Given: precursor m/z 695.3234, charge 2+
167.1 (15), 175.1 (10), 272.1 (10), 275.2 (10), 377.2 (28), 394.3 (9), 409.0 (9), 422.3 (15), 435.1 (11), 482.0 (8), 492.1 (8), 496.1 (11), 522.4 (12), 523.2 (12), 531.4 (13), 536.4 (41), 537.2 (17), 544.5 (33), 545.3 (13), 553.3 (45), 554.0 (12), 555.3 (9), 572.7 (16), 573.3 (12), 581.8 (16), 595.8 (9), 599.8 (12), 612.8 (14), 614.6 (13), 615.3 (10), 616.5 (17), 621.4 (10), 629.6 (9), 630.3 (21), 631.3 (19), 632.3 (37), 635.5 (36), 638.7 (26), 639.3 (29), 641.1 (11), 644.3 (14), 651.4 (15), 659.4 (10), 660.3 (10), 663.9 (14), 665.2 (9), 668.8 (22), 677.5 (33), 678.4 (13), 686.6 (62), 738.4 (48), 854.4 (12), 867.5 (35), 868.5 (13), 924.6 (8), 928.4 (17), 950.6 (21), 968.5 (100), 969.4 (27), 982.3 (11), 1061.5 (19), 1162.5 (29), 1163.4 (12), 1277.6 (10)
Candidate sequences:
1) LNGHTESDYTPR [99%]
PTMs: none
Chemical formula: C58H88N18O22
Theoretical neutral mass: 1388.6321 Da
Bonds covered: 9 of 11
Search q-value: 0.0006
Measured neutral mass: 1388.632 Da
Peak annotations: 968.5 y8, 686.6 parent-18^2, 738.4 y6, 553.3 y9^2, 536.4 y4, 867.5 y7, 544.5 y9-18^2, 1162.5 y10, 969.4 y8 isotope, 537.2 y4 isotope, 581.8 y10^2, 651.4 y5, 422.3 b4, 868.5 y7 isotope, 523.2 b5, 854.4 b8, 1163.4 y10 isotope, 272.1 y2, 175.1 y1, 394.3 a4

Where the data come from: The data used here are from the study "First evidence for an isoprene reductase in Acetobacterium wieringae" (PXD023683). Experimental condition: organism: enrichment culture (Acetobacterium wieringae and Comamonas sp.); material: cells; medium: H2/bicarbonate minimal medium; treatment: isoprene; time: 10 days. The digest was prepared with trypsin. Fragment spectra were generated by HCD and measured on Orbitrap Fusion Lumos. Fragment masses are of low resolution, good to about 0.5 m/z.